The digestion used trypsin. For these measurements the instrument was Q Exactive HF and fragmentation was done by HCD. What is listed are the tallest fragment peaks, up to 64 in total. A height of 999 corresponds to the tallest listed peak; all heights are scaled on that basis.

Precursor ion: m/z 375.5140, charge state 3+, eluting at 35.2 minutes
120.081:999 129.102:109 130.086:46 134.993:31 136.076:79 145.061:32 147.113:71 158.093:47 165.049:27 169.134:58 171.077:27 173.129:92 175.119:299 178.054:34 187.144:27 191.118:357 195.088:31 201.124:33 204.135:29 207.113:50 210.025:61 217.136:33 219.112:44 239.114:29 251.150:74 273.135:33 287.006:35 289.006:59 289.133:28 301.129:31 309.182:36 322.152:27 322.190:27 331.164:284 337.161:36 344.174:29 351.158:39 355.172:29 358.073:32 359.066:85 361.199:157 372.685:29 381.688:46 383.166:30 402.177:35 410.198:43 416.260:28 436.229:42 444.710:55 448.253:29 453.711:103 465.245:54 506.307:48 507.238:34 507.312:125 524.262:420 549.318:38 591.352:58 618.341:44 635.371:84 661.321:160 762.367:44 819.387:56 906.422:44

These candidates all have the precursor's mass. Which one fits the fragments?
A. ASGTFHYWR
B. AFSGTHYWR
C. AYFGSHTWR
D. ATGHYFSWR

The answer is B, AFSGTHYWR.

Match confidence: almost certain, 99%
Marked peaks: Imm-F (120.081) | Imm-Y (136.076) | internal-SG (145.061) | y1-NH3 (158.093) | y1 (175.119) | a2 (191.118) | b2 (219.112) | internal-TH (239.114) | internal-HY-CO (273.135) | internal-HY (301.129) | y4++ (331.164) | y2-NH3 (344.174) | y2 (361.199) | y5-H2O++ (372.685) | y5++ (381.688) | internal-SGTH (383.166) | internal-THY (402.177) | y6++ (410.198) | y7-H2O++ (444.710) | y7++ (453.711) | y3-NH3 (507.238) | y3 (524.262) | y4 (661.321) | y5 (762.367) | y6 (819.387) | y7 (906.422)